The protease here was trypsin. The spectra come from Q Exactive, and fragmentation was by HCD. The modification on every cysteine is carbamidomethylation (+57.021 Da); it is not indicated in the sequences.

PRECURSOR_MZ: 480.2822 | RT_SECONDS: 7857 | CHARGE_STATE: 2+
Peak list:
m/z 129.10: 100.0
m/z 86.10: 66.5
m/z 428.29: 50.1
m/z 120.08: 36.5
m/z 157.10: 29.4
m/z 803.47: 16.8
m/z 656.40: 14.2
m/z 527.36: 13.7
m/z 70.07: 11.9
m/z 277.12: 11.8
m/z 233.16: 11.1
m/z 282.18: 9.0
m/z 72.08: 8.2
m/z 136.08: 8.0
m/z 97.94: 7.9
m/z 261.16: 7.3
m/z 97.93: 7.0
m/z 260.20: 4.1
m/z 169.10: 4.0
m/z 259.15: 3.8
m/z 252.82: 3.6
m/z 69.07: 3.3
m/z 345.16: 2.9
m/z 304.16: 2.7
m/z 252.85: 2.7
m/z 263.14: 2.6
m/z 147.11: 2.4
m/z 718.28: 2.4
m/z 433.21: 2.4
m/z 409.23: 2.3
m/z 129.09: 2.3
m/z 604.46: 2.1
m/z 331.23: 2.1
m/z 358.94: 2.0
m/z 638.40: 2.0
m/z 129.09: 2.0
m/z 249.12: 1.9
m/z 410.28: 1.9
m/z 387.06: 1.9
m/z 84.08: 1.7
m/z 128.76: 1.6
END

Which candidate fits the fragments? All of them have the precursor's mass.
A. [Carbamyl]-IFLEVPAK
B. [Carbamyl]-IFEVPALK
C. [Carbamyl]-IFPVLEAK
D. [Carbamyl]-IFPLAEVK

B fits best.

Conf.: good
Labelled peaks: 70.07 imm P; 72.08 imm V; 84.08 imm K-NH3; 86.10 imm L/I; 120.08 imm F; 129.10 a1+; 147.11 y1+; 157.10 b1+; 169.10 int(PA); 260.20 y2+; 277.12 int(FE); 282.18 int(PAL); 304.16 b2+; 331.23 y3+; 410.28 y4-H2O+; 428.29 y4+; 433.21 b3+; 527.36 y5+; 656.40 y6+; 803.47 y7+